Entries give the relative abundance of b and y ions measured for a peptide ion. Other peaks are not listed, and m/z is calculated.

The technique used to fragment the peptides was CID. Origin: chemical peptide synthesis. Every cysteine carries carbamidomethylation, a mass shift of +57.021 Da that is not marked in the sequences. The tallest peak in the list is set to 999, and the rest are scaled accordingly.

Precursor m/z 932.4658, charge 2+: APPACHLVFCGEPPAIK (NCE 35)
266.150	10	b3
331.234	20	y3
337.187	30	b4
428.287	50	y4
497.218	60	b5
525.340	739	y5
634.277	100	b6
654.382	30	y6
670.300	20	b12++
684.361	20	y12++
711.404	110	y7
718.826	40	b13++
747.361	200	b7
764.376	60	y13++
767.352	70	b14++
802.871	170	b15++
846.429	400	b8
848.421	839	y15++
859.413	330	b16++
871.434	150	y8
896.947	689	y16++
993.497	140	b9
1018.503	460	y9
1117.571	330	y10
1153.528	100	b10
1210.550	50	b11
1230.655	180	y11
1339.592	999	b12
1367.714	170	y12
1436.645	60	b13
1527.745	80	y13
1598.782	210	y14
1604.735	50	b15
1695.835	200	y15
1717.819	20	b16

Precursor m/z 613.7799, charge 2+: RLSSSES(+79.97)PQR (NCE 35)
175.119	30	y1
270.192	60	b2
303.178	20	y2
330.669	40	b6++
357.224	50	b3
400.230	999	y3
444.257	40	b4
462.695	30	b8++
526.724	10	b9++
531.289	60	b5
535.729	100	y9++
567.229	140	y4
660.331	230	b6
696.271	10	y5
783.303	40	y6
827.329	60	b7
870.335	50	y7
957.367	70	y8
1052.441	100	b9
1070.451	20	y9

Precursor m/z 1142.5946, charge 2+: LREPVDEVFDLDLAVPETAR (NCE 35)
347.204	30	y3
399.235	50	b3
573.299	140	y5
595.356	30	b5
600.798	20	b10++
657.340	20	b11++
672.367	60	y6
710.383	799	b6
743.405	60	y7
771.396	10	b13++
787.907	20	y14++
839.426	130	b7
856.489	999	y8
894.954	20	y16++
904.975	30	b16++
938.494	40	b8
943.481	20	y17++
969.496	10	b17++
971.516	80	y9
1008.002	60	y18++
1055.539	50	b19++
1084.600	829	y10
1085.563	529	b9
1199.627	70	y11
1200.589	919	b10
1313.674	50	b11
1346.695	50	y12
1428.701	699	b12
1445.763	90	y13
1541.785	20	b13
1574.806	619	y14
1612.822	40	b14
1689.833	30	y15
1711.890	130	b15
1885.954	70	y17
1937.985	40	b17

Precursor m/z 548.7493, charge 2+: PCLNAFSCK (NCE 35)
258.091	400	b2
307.143	90	y2
371.175	160	b3
394.175	250	y3
420.208	10	y7++
485.218	110	b4
500.223	180	y8++
541.244	230	y4
556.255	50	b5
612.281	190	y5
703.323	90	b6
726.324	529	y6
790.355	20	b7
839.408	999	y7
950.386	60	b8
999.439	350	y8

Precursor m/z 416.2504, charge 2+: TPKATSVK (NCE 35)
147.113	200	y1
199.108	160	b2
246.181	170	y2
293.663	20	b6++
317.200	999	y6++
327.203	80	b3
333.213	50	y3
343.198	20	b7++
365.727	759	y7++
398.240	260	b4
434.261	110	y4
499.287	30	b5
505.298	420	y5
586.320	100	b6
633.393	430	y6
685.388	430	b7
730.446	30	y7

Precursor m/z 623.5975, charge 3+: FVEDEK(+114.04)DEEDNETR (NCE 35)
247.144	150	b2
276.167	70	y2
376.187	40	b3
405.209	30	y3
431.701	10	b6++
446.686	10	y7++
489.214	30	b7++
491.214	40	b4
504.199	20	y8++
519.252	100	y4
553.735	20	b8++
634.279	120	y5
675.770	40	b10++
689.789	60	y10++
732.792	20	b11++
747.303	260	y11++
763.322	100	y6
797.313	40	b12++
811.824	999	y12++
847.837	10	b13++
861.358	150	y13++
862.394	40	b6
892.364	50	y7
977.421	20	b7
1007.391	30	y8
1106.464	10	b8

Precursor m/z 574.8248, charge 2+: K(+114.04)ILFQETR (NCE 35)
175.119	10	y1
276.167	170	y2
356.229	200	b2
405.209	100	y3
453.756	10	y7++
469.313	290	b3
533.268	180	y4
616.382	90	b4
680.336	539	y5
744.440	50	b5
793.420	999	y6
873.483	110	b6
906.504	50	y7
974.531	20	b7

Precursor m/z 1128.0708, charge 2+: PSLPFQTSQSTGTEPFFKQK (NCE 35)
395.229	10	b4
403.266	20	y3
542.297	30	b5
550.335	50	y4
635.327	10	y11++
670.356	30	b6
697.403	20	y5
742.873	20	y13++
771.404	30	b7
794.456	470	y6
857.426	40	y15++
858.436	50	b8
923.499	70	y7
930.960	20	y16++
979.486	999	y17++
986.494	70	b9
1024.546	30	y8
1036.028	290	y18++
1055.018	60	b19++
1073.526	40	b10
1079.544	50	y19++
1081.568	140	y9
1174.574	20	b11
1182.615	100	y10
1231.595	10	b12
1269.647	200	y11
1332.643	20	b13
1397.706	70	y12
1461.686	180	b14
1484.738	140	y13
1558.738	10	b15
1585.786	160	y14
1705.807	10	b16
1713.844	30	y15
1852.875	20	b17
1860.913	20	y16
1957.965	50	y17
1980.970	30	b18

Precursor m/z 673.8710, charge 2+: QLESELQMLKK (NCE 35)
488.778	666	y8++
519.332	333	y4
553.300	333	y9++
600.818	333	b10++
609.842	333	y10++
647.391	666	y5
760.475	666	y6
976.550	999	y8
1105.592	999	y9

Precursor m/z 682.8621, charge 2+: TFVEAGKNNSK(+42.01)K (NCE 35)
249.123	310	b2
317.218	80	y2
348.192	160	b3
404.250	70	y3
409.230	30	y7++
444.749	160	y8++
477.234	160	b4
481.241	20	b9++
509.270	270	y9++
518.293	140	y4
548.271	100	b5
558.804	999	y10++
605.293	50	b6
609.809	40	b11++
632.336	430	y5
733.388	60	b7
760.431	140	y6
817.453	829	y7
847.431	40	b8
888.490	769	y8
961.474	80	b9
1017.532	569	y9
1048.506	80	b10
1116.601	300	y10
1218.611	190	b11